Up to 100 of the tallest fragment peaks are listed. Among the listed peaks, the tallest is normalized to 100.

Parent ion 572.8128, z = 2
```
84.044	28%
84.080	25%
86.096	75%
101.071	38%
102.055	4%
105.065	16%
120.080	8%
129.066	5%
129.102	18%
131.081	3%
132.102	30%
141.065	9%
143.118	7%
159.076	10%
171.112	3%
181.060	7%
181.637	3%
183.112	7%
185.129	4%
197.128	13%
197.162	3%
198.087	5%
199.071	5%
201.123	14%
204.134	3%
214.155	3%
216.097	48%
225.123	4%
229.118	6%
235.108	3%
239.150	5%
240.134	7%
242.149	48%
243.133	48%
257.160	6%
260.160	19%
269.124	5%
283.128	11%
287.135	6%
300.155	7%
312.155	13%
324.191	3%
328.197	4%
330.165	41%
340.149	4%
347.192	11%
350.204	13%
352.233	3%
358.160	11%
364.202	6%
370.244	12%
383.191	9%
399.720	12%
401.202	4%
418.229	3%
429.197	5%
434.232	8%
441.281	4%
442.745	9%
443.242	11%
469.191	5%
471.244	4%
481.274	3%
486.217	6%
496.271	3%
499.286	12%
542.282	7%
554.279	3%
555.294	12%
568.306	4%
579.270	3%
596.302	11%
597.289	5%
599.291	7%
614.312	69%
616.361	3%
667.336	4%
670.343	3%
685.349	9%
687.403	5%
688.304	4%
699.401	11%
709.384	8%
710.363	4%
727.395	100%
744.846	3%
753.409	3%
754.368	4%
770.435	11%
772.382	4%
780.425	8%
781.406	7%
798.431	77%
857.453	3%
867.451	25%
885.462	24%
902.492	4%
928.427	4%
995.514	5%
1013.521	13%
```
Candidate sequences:
* KQLEDIASQL (99%)
PTMs: none | Molecular formula: C49H85N13O18 | Theoretical neutral mass: 1143.6136 Da | Share of listed intensity explained: 77% | Bond coverage: 8 of 9 | Order taken from the database: K1-Q2
Assignments: imm E-18 at 84.044, imm K-17 at 84.080, imm L/I at 86.096, imm Q at 101.071, imm E at 102.055, internal AS-28 at 131.081, y1 at 132.102, internal AS-18 at 141.065, internal AS at 159.076, internal IA at 185.129, internal SQ-18 at 198.087, internal DI-28 at 201.123, internal SQ at 216.097, internal DI at 229.118, b2-18 at 239.150, b2-17 at 240.134, y2-18 at 242.149, y2-17 at 243.133, b2 at 257.160, y2 at 260.160, internal ASQ-18 at 269.124, internal ASQ at 287.135, internal DIA at 300.155, y3-17 at 330.165, internal LED-18 at 340.149, y3 at 347.192, b3-18 at 352.233, internal LED at 358.160, b6^2+ at 364.202, b3 at 370.244, b7^2+ at 399.720, y4-17 at 401.202, y4 at 418.229, internal EDIA at 429.197, b8-18^2+ at 434.232, internal LEDI at 471.244, b4-18 at 481.274, internal QLED at 486.217, b4 at 499.286, b5-18 at 596.302, b5-17 at 597.289, b5 at 614.312, a6 at 699.401, b6-18 at 709.384, b6-17 at 710.363, b6 at 727.395, a7 at 770.435, b7-18 at 780.425, b7-17 at 781.406, b7 at 798.431, b8-18 at 867.451, b8 at 885.462, b9-18 at 995.514, b9 at 1013.521

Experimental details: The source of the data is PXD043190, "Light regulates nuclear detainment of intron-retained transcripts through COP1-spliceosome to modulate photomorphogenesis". Species of origin: Arabidopsis thaliana. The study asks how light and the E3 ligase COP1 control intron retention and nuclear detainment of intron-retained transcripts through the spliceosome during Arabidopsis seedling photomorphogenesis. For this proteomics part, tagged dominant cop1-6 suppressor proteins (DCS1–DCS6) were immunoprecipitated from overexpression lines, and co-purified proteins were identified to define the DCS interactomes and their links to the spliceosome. Experimental condition: genotype: DCS2 overexpression (YFP tag); treatment: immunoprecipitation bait DCS2 (YFP tag). Digested with trypsin. Spectra from Orbitrap Fusion, fragmentation method HCD.